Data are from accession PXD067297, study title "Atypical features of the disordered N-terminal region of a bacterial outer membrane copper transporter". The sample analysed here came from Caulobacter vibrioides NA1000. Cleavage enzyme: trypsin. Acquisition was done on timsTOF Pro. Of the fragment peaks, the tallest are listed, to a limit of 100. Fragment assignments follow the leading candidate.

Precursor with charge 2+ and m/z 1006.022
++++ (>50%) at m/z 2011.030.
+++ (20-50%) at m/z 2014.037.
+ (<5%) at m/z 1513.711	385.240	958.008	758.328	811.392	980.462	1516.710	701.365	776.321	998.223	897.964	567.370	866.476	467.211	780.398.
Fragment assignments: y13 at 1513.711 | b4 at 385.240 | y7-NH3 at 758.328 | p at 2011.030
Possible sequences:
1. TVLALPMHPYLGAEDQQK (prob. 0.45)
Observed mass: 2010.029 Da